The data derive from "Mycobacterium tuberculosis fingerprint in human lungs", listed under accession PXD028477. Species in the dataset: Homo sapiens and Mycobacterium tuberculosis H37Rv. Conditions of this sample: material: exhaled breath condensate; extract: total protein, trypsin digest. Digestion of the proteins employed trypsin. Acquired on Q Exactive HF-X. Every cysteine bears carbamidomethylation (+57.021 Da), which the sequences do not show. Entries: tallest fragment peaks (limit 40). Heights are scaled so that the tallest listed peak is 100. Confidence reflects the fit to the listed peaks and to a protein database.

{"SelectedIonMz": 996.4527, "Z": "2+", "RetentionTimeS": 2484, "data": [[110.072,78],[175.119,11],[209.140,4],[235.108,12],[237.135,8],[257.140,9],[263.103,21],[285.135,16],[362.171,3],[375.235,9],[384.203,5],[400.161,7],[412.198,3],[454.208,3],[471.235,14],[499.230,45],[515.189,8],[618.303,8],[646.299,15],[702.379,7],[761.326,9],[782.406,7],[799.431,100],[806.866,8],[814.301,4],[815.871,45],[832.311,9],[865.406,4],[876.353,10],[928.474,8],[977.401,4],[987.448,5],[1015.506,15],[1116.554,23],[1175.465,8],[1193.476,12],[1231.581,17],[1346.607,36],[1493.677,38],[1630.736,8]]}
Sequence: DFVHFDDTSEPPTETVR (prob. 99%)
Chemical formula: C87H126N22O32
Calculated mass: 1990.8908 Da
Intensity explained: 97%
Cleavages seen: 12 of 16
Source protein: Alpha-2-macroglobulin (A2M, Q7SIH1)
Neutral mass: 1990.891 Da
Order taken from the database: D1-F2, P12-E14, T15-V16
Ions assigned: y7 (799.43); imm(H) (110.07); y14^2+ (815.87); b4 (499.23); y13 (1493.68); y12 (1346.61); y10 (1116.55); b2 (263.10); y11 (1231.58); int. HF (285.14); b5 (646.30); y9 (1015.51); a4 (471.24); b10 (1193.48); a2 (235.11); y1 (175.12); b7 (876.35); b6 (761.33); y3 (375.24); int. HF-28 (257.14); int. HFDD (515.19); b10-18 (1175.47); a5 (618.30); y8 (928.47); y14 (1630.74); int. VH (237.14); y14-18^2+ (806.87); int. HFD (400.16); y7-17 (782.41); y6 (702.38); int. FVH (384.20); p-18^2+ (987.45); y15^2+ (865.41); b8 (977.40); int. VH-28 (209.14); b3 (362.17)